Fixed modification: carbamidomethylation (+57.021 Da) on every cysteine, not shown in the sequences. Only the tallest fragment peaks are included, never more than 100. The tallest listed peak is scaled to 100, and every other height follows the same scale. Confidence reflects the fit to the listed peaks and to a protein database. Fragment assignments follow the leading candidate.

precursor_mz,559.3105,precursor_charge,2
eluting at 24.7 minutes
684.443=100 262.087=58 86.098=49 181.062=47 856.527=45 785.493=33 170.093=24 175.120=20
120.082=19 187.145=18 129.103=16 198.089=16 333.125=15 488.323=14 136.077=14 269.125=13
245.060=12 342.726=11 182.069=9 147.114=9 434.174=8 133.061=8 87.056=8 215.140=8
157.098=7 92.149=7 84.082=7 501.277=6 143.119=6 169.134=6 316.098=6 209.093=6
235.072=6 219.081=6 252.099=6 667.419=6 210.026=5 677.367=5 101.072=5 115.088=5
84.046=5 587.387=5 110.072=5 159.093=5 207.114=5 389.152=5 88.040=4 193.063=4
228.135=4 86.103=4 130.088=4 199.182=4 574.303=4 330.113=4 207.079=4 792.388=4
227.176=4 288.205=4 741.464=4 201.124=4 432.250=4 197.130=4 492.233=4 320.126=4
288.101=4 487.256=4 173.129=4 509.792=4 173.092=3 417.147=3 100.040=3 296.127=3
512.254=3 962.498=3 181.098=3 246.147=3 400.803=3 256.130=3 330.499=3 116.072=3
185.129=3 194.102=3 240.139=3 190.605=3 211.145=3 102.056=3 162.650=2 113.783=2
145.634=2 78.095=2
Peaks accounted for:
mz,ion
86.098,imm(L/I)
87.056,a1+
169.134,internal PV-CO
173.092,internal AT
173.129,internal SI-CO
175.120,y1+
197.130,internal PV
198.089,b2-CH4SO+
199.182,internal IL-CO
201.124,internal SI
219.081,internal M(ox)A
227.176,internal IL
245.060,b2-NH3+
262.087,b2+
269.125,b3-CH4SO+
288.205,y2+
316.098,b3-NH3+
333.125,b3+
342.726,y6++
417.147,b4-NH3+
434.174,b4+
488.323,y4+
587.387,y5+
667.419,y6-NH3+
684.443,y6+
785.493,y7+
856.527,y8+
Possible peptides:
- NM(ox)ATPVSILR	almost certain
Modified residues: oxidation on M2; Elemental formula: C47H84N14O15S; Monoisotopic mass: 1116.5961 Da; Explained intensity: 54%; From protein: Nucleoprotein (NP, A0A6G9JWQ2); Protein positions: 364-373; Peptide ends: one end was not made by the enzyme

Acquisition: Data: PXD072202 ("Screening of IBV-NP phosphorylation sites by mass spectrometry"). Organisms in this study: Influenza B virus and Influenza B virus (B/Yamanashi/61/2008). Sample details: strain: B/Yamanashi/61/2008; extract: in-gel tryptic digest. The enzyme used for digestion was trypsin. Analysis was carried out on Q Exactive.